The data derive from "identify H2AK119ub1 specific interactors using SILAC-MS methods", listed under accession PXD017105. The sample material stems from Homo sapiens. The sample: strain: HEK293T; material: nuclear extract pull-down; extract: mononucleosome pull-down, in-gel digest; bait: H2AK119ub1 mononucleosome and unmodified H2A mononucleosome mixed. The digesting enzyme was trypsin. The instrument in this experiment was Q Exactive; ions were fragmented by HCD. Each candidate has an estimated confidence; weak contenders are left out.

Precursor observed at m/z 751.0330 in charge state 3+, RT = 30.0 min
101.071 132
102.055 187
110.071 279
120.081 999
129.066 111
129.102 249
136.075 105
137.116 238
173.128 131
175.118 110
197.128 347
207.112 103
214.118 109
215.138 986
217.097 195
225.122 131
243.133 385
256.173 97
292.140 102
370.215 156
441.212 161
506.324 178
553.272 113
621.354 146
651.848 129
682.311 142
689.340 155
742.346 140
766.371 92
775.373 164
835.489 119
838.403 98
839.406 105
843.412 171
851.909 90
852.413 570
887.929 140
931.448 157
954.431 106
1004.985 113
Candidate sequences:
1) ELFSAPGHTEESMTIDK(+8)NTK(+8) - 0.99
Elemental formula: C83[13C]12H151N21[15N]4O35S
Calculated mass: 2250.0809 Da
Error: -1.7 ppm
Taxon: Homo sapiens
Fragment annotation:
101.071 132 unassigned
102.055 187 a1
110.071 279 imm. H
120.081 999 imm. F
129.066 111 unassigned
129.102 249 unassigned
136.075 105 unassigned
137.116 238 y1-H2O
173.128 131 unassigned
175.118 110 unassigned
197.128 347 unassigned
207.112 103 unassigned
214.118 109 unassigned
215.138 986 a2
217.097 195 unassigned
225.122 131 b2-H2O
243.133 385 b2
256.173 97 y2
292.140 102 internal PGH
370.215 156 y3
441.212 161 unassigned
506.324 178 y4
553.272 113 unassigned
621.354 146 y5
651.848 129 unassigned
682.311 142 unassigned
689.340 155 unassigned
742.346 140 unassigned
766.371 92 y13-H2O^2
775.373 164 y13^2
835.489 119 y7
838.403 98 unassigned
839.406 105 b8
843.412 171 y15-H2O^2
851.909 90 unassigned
852.413 570 y15^2
887.929 140 y16^2
931.448 157 y17^2
954.431 106 unassigned
1004.985 113 y18^2